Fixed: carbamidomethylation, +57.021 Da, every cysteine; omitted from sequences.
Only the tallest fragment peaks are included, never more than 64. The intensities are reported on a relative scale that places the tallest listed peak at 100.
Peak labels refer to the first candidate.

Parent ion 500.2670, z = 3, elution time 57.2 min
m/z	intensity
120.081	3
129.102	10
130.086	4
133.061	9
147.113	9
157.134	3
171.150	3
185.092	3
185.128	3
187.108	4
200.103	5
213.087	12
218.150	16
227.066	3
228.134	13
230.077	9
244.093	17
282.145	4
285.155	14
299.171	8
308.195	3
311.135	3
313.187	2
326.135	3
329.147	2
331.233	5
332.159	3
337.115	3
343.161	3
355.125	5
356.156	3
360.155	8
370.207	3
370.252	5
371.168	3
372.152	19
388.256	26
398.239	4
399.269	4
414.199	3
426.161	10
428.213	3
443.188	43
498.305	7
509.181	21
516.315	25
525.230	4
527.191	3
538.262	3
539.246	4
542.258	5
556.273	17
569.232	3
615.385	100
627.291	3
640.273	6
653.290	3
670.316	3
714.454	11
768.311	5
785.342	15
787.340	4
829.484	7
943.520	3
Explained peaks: y1 +K = 147.113, y2 +A = 218.150, y3 +I = 331.233, y4 +G = 388.256, y5 +Q = 516.315, y6 +V = 615.385, y6++ = 308.195, y7 +V = 714.454, y8 +D = 829.484, y9 +N = 943.520, b2 +DQ = 244.093, b3 +Q = 372.152, b4 +A = 443.188, b5 +L = 556.273, b6 +N = 670.316, b7 +D = 785.342, y1-H2O = 129.102, y1-NH3 = 130.086, b2-NH3 = 227.066, b3-NH3 = 355.125, b4-NH3 = 426.161, b5-H2O = 538.262, b5-NH3 = 539.246, b6-NH3 = 653.290, b7-NH3 = 768.311, int. AL-CO = 157.134, int. AL = 185.128, int. QA = 200.103, int. LN = 228.134, int. ND = 230.077, int. VQG = 285.155, int. ALN = 299.171, int. QAL = 313.187, int. NDV = 329.147, int. LND = 343.161, int. QGIA = 370.207, int. VQGI = 398.239, int. ALND = 414.199, int. NDVV = 428.213
Likeliest peptide: DQQALNDVVQGIAK [near certain]
Modifications: none; Molecular formula: C63H107N19O23; Monoisotopic mass: 1497.7787 Da; Share of listed intensity explained: 78%; Bond coverage: 12 of 13; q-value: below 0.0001; Protein match: Uncharacterized protein (SMACR_04992, A0A8S8ZZE8); Taxon: Sordaria macrospora; Precursor neutral mass: 1497.779 Da

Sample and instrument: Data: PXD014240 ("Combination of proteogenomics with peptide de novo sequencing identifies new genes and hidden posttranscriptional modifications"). Sample source (organism): Sordaria macrospora. The sample: strain: R19027 (wild type); genotype: wild type; genome: PRJNA391581; material: mycelium; time: 7 days; medium: BMM liquid medium; method: trypsin digestion, pH 8. Protein cleavage by trypsin.